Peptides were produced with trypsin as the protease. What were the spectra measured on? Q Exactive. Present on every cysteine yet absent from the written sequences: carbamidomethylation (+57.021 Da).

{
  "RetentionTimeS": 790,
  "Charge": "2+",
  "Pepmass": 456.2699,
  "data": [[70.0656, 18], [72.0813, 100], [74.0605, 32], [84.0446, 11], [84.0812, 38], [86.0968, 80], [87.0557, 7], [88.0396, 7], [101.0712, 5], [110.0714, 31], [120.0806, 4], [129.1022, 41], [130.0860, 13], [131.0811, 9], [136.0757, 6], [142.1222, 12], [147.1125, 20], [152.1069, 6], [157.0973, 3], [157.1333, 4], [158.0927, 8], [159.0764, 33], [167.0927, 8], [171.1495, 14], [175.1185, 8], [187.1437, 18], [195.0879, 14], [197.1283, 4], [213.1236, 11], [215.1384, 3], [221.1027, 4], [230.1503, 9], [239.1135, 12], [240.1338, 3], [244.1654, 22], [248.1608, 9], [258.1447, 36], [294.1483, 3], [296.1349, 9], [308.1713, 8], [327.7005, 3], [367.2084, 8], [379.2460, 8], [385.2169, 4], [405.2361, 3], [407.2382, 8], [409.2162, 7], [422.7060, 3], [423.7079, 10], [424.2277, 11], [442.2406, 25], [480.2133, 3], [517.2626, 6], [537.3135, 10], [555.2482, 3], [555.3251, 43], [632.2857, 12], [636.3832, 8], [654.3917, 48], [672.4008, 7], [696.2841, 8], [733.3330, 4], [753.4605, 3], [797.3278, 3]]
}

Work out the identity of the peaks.
- y1, 147.1125
- y2, 248.1608
- y3, 385.2169
- y4, 442.2406
- y5, 555.3251
- y6, 654.3917
- y6^2, 327.7005
- y7, 753.4605
- b2, 159.0764
- b3, 258.1447
- y1-18, 129.1022
- y1-17, 130.0860
- y3-18, 367.2084
- y4-18, 424.2277
- y5-18, 537.3135
- y6-18, 636.3832
- b3-18, 240.1338
- a1, 74.0605
- a2, 131.0811
- a3, 230.1503
- internal GV, 157.0973
- internal GH-28, 167.0927
- internal GH, 195.0879
- internal HT-18, 221.1027
- internal HT, 239.1135
- internal GHT, 296.1349
- internal IGH, 308.1713
- internal VIGH, 407.2382
- internal IGHT, 409.2162
- immonium V, 72.0813
- immonium K-17, 84.0812
- immonium L/I, 86.0968
- immonium H, 110.0714

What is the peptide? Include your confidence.
TGVVIGHTK, 95%

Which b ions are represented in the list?
b2 and b3.

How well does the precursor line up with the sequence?
Error +1.8 ppm vs. calculated m/z 456.2691.

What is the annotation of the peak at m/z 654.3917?
m/z 654.3917 is labelled y6, which refers to the last 6 residues (VIGHTK), charge 1+.